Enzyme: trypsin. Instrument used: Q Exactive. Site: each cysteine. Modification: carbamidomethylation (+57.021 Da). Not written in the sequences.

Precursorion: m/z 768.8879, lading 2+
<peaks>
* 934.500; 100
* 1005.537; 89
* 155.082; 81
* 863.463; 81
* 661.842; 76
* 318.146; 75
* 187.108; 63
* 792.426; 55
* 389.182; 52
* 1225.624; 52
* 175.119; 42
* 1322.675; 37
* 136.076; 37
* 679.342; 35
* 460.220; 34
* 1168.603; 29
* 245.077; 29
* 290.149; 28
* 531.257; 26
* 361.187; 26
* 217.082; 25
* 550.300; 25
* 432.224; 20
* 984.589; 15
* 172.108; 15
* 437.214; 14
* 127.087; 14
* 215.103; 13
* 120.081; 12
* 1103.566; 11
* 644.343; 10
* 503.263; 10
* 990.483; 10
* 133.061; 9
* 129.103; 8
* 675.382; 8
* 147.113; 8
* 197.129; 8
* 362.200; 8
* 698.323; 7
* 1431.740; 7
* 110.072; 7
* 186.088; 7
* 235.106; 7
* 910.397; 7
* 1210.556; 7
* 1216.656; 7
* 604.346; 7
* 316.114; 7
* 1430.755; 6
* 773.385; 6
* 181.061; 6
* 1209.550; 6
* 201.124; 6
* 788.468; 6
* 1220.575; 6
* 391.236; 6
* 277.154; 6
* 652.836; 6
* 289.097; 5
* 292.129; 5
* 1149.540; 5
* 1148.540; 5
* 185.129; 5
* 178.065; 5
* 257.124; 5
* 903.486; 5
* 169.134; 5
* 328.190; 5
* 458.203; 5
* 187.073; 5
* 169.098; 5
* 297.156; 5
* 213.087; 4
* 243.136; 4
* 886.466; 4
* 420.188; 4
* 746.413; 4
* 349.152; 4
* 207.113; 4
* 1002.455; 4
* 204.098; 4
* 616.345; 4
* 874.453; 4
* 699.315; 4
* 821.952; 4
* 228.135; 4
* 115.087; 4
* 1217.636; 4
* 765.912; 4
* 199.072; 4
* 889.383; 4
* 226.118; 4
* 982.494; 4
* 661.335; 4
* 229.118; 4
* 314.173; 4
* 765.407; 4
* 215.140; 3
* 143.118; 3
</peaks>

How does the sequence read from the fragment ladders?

The precursor at m/z 768.8879 with charge 2+ has a neutral mass of 1535.761 Da.

y series read C-terminus first; origin at water plus a proton (19.018):
y1 175.119: +156.101 = R
y2 290.149: +115.030 = D
y3 437.214: +147.065 = F
y4 550.300: +113.086 = L/I
y5 679.342: +129.042 = E
y6 792.426: +113.084 = L/I
y7 863.463: +71.037 = A
y8 934.500: +71.037 = A
y9 1005.537: +71.037 = A
y10 1168.603: +163.066 = Y
y11 1225.624: +57.021 = G
y12 1322.675: +97.051 = P
From the last y ion to the intact peptide (MH+): 214.09 = a gap that fits D + V (order open)

These steps get as far as <214.09>PGYAAALELFDR, leaving the gaps open. L = Leu or Ile.

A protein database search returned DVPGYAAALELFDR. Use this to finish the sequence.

214.09 Da is DV, whose residues add up to 214.095.
Whole peptide: calculated 1535.762 Da, measured 1535.761.

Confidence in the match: 99%
Marked peaks: F immonium 120.081 | int(PG-CO) 127.087 | Y immonium 136.076 | int(PG) 155.082 | int(VP-CO) 169.134 | y1 175.119 | int(AL) 185.129 | a2 187.108 | int(VP) 197.129 | int(YA-CO) 207.113 | b2 215.103 | int(LE-CO) 215.140 | int(YA) 235.106 | int(LE) 243.136 | y2 290.149 | int(GYA) 292.129 | int(ALE) 314.173 | int(PGY) 318.146 | int(PGYA) 389.182 | y3-NH3 420.188 | y3 437.214 | int(PGYAA) 460.220 | int(PGYAAA) 531.257 | y4 550.300 | y12-H2O²⁺ 652.836 | y5-H2O 661.335 | y12²⁺ 661.842 | y5 679.342 | y6 792.426 | y7 863.463 | y8 934.500 | y9 1005.537 | y10 1168.603 | y11 1225.624 | y12 1322.675